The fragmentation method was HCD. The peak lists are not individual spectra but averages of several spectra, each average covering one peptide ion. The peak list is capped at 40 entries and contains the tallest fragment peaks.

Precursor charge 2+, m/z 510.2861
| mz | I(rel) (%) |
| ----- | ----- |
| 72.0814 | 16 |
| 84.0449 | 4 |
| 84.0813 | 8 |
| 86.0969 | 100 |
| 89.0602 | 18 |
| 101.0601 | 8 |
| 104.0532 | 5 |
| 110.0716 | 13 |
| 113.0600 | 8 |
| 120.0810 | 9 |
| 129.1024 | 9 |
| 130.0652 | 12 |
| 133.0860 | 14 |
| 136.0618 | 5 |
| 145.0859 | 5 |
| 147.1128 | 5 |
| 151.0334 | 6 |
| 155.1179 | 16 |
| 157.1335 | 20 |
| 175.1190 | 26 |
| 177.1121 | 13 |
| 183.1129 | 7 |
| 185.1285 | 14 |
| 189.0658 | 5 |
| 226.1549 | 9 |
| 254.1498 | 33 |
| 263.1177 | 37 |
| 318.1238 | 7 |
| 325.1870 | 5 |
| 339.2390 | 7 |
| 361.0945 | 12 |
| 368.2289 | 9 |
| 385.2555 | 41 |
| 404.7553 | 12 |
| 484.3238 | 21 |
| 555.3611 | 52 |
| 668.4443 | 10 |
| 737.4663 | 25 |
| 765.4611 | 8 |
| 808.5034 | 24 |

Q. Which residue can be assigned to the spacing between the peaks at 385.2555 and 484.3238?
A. Delta = 99.0683; match: valine (V) (residue mass 99.0684).

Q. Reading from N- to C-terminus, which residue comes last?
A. R, that is, arginine.

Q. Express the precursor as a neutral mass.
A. 1018.558 Da, where the mass equals 2 times (m/z − 1.00728).

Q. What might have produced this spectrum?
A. IAS[+79.9663]IAVPLR
Confidence in the match: 99%
Alternatives: none in contention

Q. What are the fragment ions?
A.
y1: 175.12
y3: 385.26
y4: 484.32
y5: 555.36
y6: 668.44
b2: 185.13
y3-NH3: 368.23
y7-H3PO4: 737.47
y8-H3PO4: 808.50
y8-H3PO4++: 404.76
b3-H3PO4: 254.15
a2: 157.13
immonium V: 72.08
immonium L/I: 86.10